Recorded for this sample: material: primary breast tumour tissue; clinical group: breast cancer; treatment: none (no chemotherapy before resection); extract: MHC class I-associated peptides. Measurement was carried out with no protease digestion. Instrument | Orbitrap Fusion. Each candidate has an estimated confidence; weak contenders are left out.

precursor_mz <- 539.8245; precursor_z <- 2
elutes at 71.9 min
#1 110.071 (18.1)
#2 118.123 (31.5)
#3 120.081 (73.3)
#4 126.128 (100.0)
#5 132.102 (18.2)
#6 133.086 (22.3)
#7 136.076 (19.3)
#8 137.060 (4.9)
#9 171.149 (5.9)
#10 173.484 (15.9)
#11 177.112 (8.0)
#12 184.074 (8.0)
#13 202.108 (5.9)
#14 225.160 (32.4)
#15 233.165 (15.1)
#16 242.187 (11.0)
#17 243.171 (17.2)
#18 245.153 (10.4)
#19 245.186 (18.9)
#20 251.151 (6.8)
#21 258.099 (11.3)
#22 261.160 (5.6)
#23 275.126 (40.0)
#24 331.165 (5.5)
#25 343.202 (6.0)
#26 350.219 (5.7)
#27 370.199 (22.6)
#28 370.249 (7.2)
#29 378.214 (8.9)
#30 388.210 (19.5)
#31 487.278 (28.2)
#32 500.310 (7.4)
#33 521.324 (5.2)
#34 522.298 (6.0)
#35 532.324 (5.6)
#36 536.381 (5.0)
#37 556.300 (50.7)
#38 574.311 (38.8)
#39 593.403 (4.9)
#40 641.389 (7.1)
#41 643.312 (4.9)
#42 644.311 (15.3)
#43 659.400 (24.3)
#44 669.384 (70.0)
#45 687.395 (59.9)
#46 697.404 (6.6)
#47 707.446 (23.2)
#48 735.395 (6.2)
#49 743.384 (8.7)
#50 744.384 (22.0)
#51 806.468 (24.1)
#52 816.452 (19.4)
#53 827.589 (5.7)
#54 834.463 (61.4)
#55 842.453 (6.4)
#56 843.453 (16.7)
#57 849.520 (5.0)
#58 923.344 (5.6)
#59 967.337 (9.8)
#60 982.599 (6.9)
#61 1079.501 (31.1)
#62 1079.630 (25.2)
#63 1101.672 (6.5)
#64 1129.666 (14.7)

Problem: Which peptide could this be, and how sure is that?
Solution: {"HHLVSIFLI": 0.99}

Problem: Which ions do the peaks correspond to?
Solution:
- 110.071: Imm-H
- 120.081: Imm-F
- 132.102: y1
- 233.165: IF-28 internal
- 245.186: y2
- 251.151: HL internal
- 261.160: IF internal
- 275.126: b2
- 350.219: HLV internal
- 370.199: b3-18
- 388.210: b3
- 487.278: b4
- 556.300: b5-18
- 574.311: b5
- 659.400: a6
- 669.384: b6-18
- 687.395: b6
- 806.468: a7
- 816.452: b7-18
- 834.463: b7